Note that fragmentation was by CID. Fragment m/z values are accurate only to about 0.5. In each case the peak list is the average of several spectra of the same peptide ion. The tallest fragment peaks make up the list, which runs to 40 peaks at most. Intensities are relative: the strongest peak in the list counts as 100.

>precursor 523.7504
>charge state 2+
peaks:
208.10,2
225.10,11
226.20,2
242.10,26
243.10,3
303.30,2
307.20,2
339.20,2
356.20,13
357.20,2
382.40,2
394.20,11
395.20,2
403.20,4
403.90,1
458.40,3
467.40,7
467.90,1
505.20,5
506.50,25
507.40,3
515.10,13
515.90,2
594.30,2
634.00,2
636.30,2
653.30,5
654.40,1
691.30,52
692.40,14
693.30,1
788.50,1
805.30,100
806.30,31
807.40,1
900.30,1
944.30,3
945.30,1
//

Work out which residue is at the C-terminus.
K (lysine).

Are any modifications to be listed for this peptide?
Yes, it carries carbamidomethylation on C8.

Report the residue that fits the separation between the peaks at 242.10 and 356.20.
Gap of 114.10 observed, consistent with residue mass 114.04 for asparagine (N).

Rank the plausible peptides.
LQNPAESC[Carbamidomethyl]K
Confidence in the match: 0.99

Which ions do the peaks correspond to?
b2-NH3	225.10
b2	242.10
b3-NH3	339.20
b3	356.20
b3 M+1	357.20
y3	394.20
y3 M+1	395.20
y7(2+)	403.20
y8(2+)	467.40
y4-H2O	505.20
b6-NH3	636.30
b6	653.30
b6 M+1	654.40
y6	691.30
y6 M+1	692.40
y7	805.30
y7 M+1	806.30

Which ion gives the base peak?
That's y7 at m/z 805.30, in other words the last 7 residues (NPAESCK), charge 1+.